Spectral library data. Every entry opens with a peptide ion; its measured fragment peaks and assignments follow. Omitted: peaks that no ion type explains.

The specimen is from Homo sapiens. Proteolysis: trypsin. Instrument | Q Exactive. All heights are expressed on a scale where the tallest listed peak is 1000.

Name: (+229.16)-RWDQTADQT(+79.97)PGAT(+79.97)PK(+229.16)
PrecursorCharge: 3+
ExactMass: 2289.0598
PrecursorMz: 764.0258
mz: [155.081, 226.117, 230.170, 237.167, 314.205, 344.191, 376.275, 386.273, 391.241, 408.221, 458.745, 473.327, 494.263, 542.769, 551.776, 555.324, 556.364, 615.804, 627.401, 657.323, 670.350, 684.422, 687.375, 781.474, 798.406, 815.434, 899.462, 959.523, 987.517, 1085.518, 1102.545, 1230.599, 1313.645]
y: [103, 64, 605, 45, 49, 264, 356, 77, 78, 53, 37, 1000, 58, 52, 399, 33, 158, 51, 111, 117, 142, 83, 249, 202, 75, 44, 35, 35, 35, 58, 213, 62, 52]
ann: ["internal PG", "internal PGA", "whole tag", "y2++", "y4-H3PO4++", "b3++", "y1", "b1", "y6-H3PO4++", "b4++", "b5++", "y2", "b6++", "b7-H2O++", "b7++", "b2-NH3", "y3-H3PO4", "b8++", "y4-H3PO4", "b9-H3PO4++", "b3-NH3", "y5-H3PO4", "b3", "y6-H3PO4", "b4-NH3", "b4", "b5-NH3", "a6", "b6", "b7-NH3", "b7", "b8", "b9-H3PO4"]
Posterior probability: 99%

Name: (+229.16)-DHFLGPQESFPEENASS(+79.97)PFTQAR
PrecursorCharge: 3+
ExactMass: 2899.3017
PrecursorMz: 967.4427
mz: [110.071, 120.080, 155.081, 158.092, 175.118, 199.107, 226.118, 227.102, 230.169, 246.155, 283.140, 315.166, 345.196, 355.161, 356.145, 374.214, 400.218, 454.260, 470.188, 475.263, 482.255, 512.773, 541.225, 601.327, 611.807, 622.331, 629.322, 714.407, 719.381, 742.407, 788.405, 799.427, 875.436, 946.472, 1060.518, 1153.581, 1415.649]
y: [122, 625, 153, 114, 282, 314, 380, 309, 497, 78, 107, 80, 457, 107, 130, 105, 154, 277, 107, 164, 1000, 80, 84, 431, 161, 74, 998, 183, 628, 770, 81, 755, 146, 68, 85, 71, 145]
ann: ["immonium H", "immonium F", "internal GP", "y1-NH3", "y1", "internal PE-CO", "internal PQ", "internal PE", "whole tag", "y2", "internal GPQ", "b3++", "b1", "internal PQE", "internal PEE", "y3", "b5++", "a2", "internal PEEN", "y4", "b2", "b7++", "internal PEENA", "a3", "b9-H2O++", "y5", "b3", "a4", "y6", "b4", "y7-H3PO4", "b5", "y8-H3PO4", "y9-H3PO4", "y10-H3PO4", "b8", "y13-H3PO4"]
Posterior probability: 90%

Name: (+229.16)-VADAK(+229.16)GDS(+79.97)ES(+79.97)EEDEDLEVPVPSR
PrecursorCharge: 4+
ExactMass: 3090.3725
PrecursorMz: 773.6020
mz: [158.092, 169.133, 175.119, 185.091, 197.128, 201.123, 229.118, 230.170, 245.076, 245.124, 262.150, 278.166, 301.243, 329.238, 342.176, 359.202, 360.103, 400.275, 458.272, 472.301, 515.301, 555.324, 558.326, 592.837, 654.391, 657.355, 783.432, 896.522, 1011.549]
y: [69, 197, 278, 64, 142, 130, 72, 572, 131, 68, 50, 52, 67, 72, 309, 473, 88, 72, 65, 136, 278, 1000, 167, 84, 169, 131, 172, 55, 57]
ann: ["y1-NH3", "internal VP-CO", "y1", "internal PS", "internal VP", "internal DL-CO", "internal DL", "whole tag", "internal ED", "y2-NH3", "y2", "y5++", "a1", "b1", "y3-NH3", "y3", "internal DED", "b2", "y4", "b5++", "b3", "y5", "b7++", "b8-H3PO4++", "y6", "b9-H3PO4++", "y7", "y8", "y9"]
Posterior probability: 99%